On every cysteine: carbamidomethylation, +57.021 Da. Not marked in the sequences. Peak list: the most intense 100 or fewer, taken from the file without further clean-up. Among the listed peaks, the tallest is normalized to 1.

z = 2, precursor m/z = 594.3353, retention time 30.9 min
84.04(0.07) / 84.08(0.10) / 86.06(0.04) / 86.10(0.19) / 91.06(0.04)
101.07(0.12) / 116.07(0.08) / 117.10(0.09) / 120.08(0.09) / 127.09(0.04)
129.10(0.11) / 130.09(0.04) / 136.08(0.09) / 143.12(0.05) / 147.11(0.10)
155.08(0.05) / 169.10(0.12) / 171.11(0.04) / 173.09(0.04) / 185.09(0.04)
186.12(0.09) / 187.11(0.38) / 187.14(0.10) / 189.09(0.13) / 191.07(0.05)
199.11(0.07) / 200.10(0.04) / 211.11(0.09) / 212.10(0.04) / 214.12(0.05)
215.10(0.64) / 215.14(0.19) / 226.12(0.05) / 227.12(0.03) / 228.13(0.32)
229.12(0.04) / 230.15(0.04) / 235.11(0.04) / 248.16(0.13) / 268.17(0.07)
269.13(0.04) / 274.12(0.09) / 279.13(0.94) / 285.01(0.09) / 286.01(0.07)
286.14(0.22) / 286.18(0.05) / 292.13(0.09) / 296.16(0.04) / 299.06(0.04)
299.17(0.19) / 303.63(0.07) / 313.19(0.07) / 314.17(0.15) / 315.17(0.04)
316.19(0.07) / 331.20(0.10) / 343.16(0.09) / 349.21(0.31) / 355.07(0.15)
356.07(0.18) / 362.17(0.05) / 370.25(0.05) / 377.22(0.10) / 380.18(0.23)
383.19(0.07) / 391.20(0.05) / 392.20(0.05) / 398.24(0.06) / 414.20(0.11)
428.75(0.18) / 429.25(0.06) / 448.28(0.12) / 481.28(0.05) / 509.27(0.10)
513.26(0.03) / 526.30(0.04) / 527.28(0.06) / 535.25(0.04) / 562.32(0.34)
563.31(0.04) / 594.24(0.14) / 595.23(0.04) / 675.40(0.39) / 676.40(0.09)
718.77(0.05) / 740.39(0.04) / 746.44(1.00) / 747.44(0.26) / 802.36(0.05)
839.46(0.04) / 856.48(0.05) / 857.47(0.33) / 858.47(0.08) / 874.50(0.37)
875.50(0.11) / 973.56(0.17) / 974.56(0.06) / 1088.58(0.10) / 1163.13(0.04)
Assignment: VDVQAINVTTK
Estimated probability: 0.99
Mods: none
Molecular formula: C51H90N14O18
Calculated mass: 1186.6558 Da
Explained intensity: 59%
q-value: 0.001
Neutral mass: 1186.656 Da
Identified fragments: imm. Q-NH3 84.04 | imm. K-NH3 84.08 | imm. L/I 86.10 | imm. Q 101.07 | y1-H2O 129.10 | y1-NH3 130.09 | y1 147.11 | int. NV-CO 186.12 | a2 187.11 | int. QA 200.10 | int. NV 214.12 | b2 215.10 | int. VQ 228.13 | y2-H2O 230.15 | y2 248.16 | a3 286.18 | b3-H2O 296.16 | int. VQA 299.17 | int. QAI 313.19 | b3 314.17 | int. NVT 315.17 | y3-H2O 331.20 | int. DVQ 343.16 | y3 349.21 | int. AINV 398.24 | int. DVQA 414.20 | y8-H2O^2+ 428.75 | y8-H2O^2+ isotope 429.25 | y4 448.28 | b5 513.26 | y5 562.32 | y6 675.40 | y6 isotope 676.40 | b7 740.39 | y7 746.44 | y7 isotope 747.44 | b8 839.46 | y8-H2O 856.48 | y8-NH3 857.47 | y8-NH3 isotope 858.47 | y8 874.50 | y8 isotope 875.50 | y9 973.56 | y9 isotope 974.56

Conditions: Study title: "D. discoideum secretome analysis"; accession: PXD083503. Origin (species): Dictyostelium discoideum. Sample details: material: culture supernatant (secretome); treatment: starvation; time: 6 h; medium: phosphate buffer-sorbitol with 100 µM CaCl2. Enzyme used for proteolysis: trypsin. Spectra were acquired on Q Exactive.